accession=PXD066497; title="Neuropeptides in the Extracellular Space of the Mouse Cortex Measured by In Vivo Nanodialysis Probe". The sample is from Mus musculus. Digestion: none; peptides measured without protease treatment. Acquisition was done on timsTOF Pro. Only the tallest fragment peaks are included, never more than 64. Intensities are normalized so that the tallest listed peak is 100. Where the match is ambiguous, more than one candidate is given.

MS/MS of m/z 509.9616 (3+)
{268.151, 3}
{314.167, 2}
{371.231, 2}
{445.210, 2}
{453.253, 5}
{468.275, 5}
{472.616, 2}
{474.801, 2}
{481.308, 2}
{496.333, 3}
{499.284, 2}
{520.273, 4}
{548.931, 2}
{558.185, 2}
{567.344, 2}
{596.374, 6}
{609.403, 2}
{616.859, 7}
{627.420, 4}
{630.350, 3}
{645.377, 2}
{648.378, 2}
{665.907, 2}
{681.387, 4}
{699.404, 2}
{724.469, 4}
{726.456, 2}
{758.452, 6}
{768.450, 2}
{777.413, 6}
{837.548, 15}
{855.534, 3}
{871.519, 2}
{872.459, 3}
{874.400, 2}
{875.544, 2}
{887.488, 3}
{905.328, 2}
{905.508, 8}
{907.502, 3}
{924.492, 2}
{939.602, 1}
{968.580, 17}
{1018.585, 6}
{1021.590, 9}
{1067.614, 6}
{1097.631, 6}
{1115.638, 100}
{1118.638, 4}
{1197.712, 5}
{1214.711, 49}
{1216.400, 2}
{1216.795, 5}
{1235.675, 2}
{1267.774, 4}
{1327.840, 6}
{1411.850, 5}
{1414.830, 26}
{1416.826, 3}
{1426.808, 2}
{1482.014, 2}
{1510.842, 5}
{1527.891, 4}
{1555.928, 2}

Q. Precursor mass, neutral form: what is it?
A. 1526.863 Da, from (m/z − 1.00728) × 3.

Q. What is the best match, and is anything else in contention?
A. (ac)-ASLVPLKEKKLME
Reliability: 0.99

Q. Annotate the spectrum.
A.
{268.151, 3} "?"
{314.167, 2} "b3"
{371.231, 2} "?"
{445.210, 2} "?"
{453.253, 5} "y7^2"
{468.275, 5} "int(PLKE)"
{472.616, 2} "?"
{474.801, 2} "?"
{481.308, 2} "?"
{496.333, 3} "?"
{499.284, 2} "?"
{520.273, 4} "y4"
{548.931, 2} "?"
{558.185, 2} "?"
{567.344, 2} "?"
{596.374, 6} "int(PLKEK)"
{609.403, 2} "?"
{616.859, 7} "?"
{627.420, 4} "?"
{630.350, 3} "y5-18"
{645.377, 2} "?"
{648.378, 2} "y5"
{665.907, 2} "?"
{681.387, 4} "?"
{699.404, 2} "y12-17^2"
{724.469, 4} "int(PLKEKK)"
{726.456, 2} "?"
{758.452, 6} "?"
{768.450, 2} "?"
{777.413, 6} "y6"
{837.548, 15} "?"
{855.534, 3} "?"
{871.519, 2} "?"
{872.459, 3} "?"
{874.400, 2} "?"
{875.544, 2} "?"
{887.488, 3} "y7-18"
{905.328, 2} "?"
{905.508, 8} "y7"
{907.502, 3} "?"
{924.492, 2} "?"
{939.602, 1} "?"
{968.580, 17} "?"
{1018.585, 6} "y8"
{1021.590, 9} "?"
{1067.614, 6} "?"
{1097.631, 6} "y9-18"
{1115.638, 100} "y9"
{1118.638, 4} "?"
{1197.712, 5} "y10-17"
{1214.711, 49} "y10"
{1216.400, 2} "?"
{1216.795, 5} "?"
{1235.675, 2} "?"
{1267.774, 4} "?"
{1327.840, 6} "?"
{1411.850, 5} "?"
{1414.830, 26} "y12"
{1416.826, 3} "?"
{1426.808, 2} "?"
{1482.014, 2} "?"
{1510.842, 5} "?"
{1527.891, 4} "?"
{1555.928, 2} "?"

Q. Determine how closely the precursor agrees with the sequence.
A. Referenced to the computed m/z of 509.9653, the error is -7.3 ppm.